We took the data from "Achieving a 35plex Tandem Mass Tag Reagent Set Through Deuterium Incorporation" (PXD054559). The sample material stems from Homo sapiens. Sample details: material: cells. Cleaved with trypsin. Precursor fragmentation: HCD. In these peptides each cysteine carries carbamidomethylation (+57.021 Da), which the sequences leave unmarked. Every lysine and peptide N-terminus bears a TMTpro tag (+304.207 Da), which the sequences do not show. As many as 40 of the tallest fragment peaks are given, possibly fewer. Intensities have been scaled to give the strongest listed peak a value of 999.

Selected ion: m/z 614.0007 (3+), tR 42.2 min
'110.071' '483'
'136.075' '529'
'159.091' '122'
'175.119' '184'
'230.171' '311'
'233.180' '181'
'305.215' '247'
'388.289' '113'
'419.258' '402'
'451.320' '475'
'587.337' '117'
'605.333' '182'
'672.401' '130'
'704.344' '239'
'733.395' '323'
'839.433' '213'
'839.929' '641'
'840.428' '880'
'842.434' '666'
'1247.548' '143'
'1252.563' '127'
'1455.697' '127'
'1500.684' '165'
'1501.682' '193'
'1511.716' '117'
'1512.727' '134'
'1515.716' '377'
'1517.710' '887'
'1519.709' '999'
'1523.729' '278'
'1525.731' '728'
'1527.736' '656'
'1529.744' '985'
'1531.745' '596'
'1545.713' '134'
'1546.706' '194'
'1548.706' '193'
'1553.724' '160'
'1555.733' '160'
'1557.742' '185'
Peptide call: NWQYQETIK + a sodium ion in place of a proton (+21.982 Da) (site open)
Estimated probability: 40%
Precursor neutral mass: 1838.980 Da
What each peak is: 136.075 immonium Y | 159.091 immonium W | 305.215 intact tag | 419.258 b1+ | 451.320 y1+ | 587.337 b2-H2O+ | 605.333 b2+ | 733.395 b3+